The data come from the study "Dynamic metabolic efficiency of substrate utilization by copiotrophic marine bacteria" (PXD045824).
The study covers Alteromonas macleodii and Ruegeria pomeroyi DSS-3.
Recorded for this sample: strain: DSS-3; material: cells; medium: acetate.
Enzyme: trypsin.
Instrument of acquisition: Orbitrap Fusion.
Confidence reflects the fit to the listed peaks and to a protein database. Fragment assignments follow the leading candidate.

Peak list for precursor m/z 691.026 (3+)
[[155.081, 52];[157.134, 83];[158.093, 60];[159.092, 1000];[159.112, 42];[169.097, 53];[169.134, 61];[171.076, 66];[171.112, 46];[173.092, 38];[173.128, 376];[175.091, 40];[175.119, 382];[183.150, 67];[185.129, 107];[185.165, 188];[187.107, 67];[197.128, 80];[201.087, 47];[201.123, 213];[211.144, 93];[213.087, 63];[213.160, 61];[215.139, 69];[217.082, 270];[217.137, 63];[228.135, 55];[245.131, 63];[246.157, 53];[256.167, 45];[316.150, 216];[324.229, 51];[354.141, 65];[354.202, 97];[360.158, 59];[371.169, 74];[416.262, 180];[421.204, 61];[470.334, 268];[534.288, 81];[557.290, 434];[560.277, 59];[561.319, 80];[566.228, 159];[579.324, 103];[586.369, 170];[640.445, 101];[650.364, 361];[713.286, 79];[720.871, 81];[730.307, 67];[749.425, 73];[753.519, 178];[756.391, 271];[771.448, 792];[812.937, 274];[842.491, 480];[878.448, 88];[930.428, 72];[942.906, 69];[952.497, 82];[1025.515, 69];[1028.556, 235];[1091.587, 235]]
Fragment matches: y1 +R at 175.119, y2 +A at 246.157, y4 +GL at 416.262, y6 +GL at 586.369, y8 +GQ at 771.448, y9 +A at 842.491, y10 +W at 1028.556, b3 +QQN at 371.169, b6 +PDF at 730.307, b8 +LS at 930.428, y1-17 at 158.093, b3-17 at 354.141, b5-17 at 566.228, b6-17 at 713.286, b9-18 at 1025.515, internal-LA-28 at 157.134, internal-GL at 171.112, internal-LS-28 at 173.128, internal-LA at 185.129, internal-LS at 201.123, internal-PD at 213.087, internal-GLG at 228.135, internal-PDF at 360.158, W immonium at 159.092
Best match: QQNPDFLSLWAGQGLGLAR
Reliability: 99%
Mods: none; Molecular formula: C93H143N27O27; Cleavages seen: 10 of 18; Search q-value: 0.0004; Organism: Ruegeria pomeroyi; Measured neutral mass: 2070.056 Da